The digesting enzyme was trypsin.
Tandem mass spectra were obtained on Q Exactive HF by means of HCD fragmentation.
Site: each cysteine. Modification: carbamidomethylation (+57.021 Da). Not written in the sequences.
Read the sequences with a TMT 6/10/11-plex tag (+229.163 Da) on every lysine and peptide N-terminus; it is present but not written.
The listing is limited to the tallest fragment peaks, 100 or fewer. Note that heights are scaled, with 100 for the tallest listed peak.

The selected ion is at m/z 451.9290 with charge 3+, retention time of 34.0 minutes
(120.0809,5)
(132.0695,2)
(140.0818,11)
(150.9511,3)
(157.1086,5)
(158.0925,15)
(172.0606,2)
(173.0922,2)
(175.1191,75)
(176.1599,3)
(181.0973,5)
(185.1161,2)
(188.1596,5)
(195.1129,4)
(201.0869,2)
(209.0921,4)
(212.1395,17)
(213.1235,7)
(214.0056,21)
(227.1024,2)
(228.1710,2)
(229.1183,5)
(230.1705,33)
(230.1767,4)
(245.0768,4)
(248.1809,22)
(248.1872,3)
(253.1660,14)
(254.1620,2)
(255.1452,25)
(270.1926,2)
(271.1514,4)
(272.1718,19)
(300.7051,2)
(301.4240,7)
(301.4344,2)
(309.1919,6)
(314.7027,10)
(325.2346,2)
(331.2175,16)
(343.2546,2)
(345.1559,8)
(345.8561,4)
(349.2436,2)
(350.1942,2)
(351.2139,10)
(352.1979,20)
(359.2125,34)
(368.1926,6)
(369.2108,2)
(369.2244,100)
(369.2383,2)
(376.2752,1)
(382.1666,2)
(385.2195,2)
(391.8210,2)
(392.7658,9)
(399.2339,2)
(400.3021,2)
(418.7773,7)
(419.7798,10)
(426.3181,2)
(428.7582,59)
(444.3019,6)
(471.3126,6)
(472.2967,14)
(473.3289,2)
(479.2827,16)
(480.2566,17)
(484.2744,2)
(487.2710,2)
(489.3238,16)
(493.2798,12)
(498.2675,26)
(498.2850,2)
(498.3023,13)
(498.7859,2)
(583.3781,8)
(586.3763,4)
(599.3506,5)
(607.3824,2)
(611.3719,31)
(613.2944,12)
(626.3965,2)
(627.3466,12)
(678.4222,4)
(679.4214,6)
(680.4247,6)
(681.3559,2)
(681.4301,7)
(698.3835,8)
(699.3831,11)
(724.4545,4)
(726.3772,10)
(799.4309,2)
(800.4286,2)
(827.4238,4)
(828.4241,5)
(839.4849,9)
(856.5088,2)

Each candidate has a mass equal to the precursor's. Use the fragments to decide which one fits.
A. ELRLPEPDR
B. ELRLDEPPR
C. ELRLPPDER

Candidate B. Per candidate, the matched b and y ions number 7 for A, 14 for B and 7 for C.

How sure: 0.99
Peak annotations:
| m/z | ion |
|---|---|
| 157.1086 | y1-H2O |
| 158.0925 | y1-NH3 |
| 175.1191 | y1 |
| 185.1161 | y3 2+ |
| 195.1129 | PP internal |
| 209.0921 | EP-H2O internal |
| 227.1024 | EP internal |
| 229.1183 | LD internal |
| 230.1705 | intact tag |
| 245.0768 | DE internal |
| 254.1620 | y2-H2O |
| 255.1452 | y2-NH3 |
| 270.1926 | LR internal |
| 272.1718 | y2 |
| 314.7027 | b3 2+ |
| 331.2175 | a1 |
| 351.2139 | y3-H2O |
| 352.1979 | y3-NH3 |
| 359.2125 | b1 |
| 369.2244 | y3 |
| 385.2195 | RLD internal |
| 428.7582 | b5 2+ |
| 444.3019 | a2 |
| 472.2967 | b2 |
| 480.2566 | y4-H2O |
| 484.2744 | b6-H2O 2+ |
| 493.2798 | b6 2+ |
| 498.2675 | y4 |
| 498.2850 | y8 2+ |
| 498.3023 | LRLD internal |
| 498.7859 | y8 2+ M+1 |
| 611.3719 | b3-NH3 |
| 613.2944 | y5 |
| 724.4545 | b4-NH3 |
| 726.3772 | y6 |
| 839.4849 | b5-NH3 |
| 856.5088 | b5 |